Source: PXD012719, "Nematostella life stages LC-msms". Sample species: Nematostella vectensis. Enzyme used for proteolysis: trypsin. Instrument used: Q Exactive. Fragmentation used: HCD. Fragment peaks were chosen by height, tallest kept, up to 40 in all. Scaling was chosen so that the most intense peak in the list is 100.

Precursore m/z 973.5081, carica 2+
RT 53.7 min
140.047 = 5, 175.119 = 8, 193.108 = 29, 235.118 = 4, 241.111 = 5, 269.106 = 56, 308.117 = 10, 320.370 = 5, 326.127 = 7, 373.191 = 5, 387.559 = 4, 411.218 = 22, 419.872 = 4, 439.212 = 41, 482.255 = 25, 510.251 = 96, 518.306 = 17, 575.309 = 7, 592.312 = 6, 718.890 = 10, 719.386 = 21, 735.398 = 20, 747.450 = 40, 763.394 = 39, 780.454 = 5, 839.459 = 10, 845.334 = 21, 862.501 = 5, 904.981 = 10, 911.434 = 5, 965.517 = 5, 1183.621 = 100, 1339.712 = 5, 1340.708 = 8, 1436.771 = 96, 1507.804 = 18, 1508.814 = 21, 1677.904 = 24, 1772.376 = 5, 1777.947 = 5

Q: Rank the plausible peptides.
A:
  HMGLAPGVPHSDTKPFVR	0.99

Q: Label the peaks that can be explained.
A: 175.119: y1; 235.118: internal PH; 241.111: a2; 269.106: b2; 308.117: b3-H2O; 326.127: b3; 373.191: internal MGLA; 411.218: a4; 439.212: b4; 482.255: a5; 510.251: b5; 518.306: y4; 592.312: y10++; 718.890: y13++; 735.398: a8; 747.450: y6; 763.394: b8; 839.459: y16++; 904.981: y17++; 1183.621: y10; 1339.712: y12; 1340.708: y12 M+1; 1436.771: y13; 1507.804: y14; 1508.814: y14 M+1; 1677.904: y16

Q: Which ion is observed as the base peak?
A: The peak at m/z 1183.621 is assigned to y10, which represents the last 10 residues (PHSDTKPFVR), charge 1+.

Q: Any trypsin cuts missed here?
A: No, none.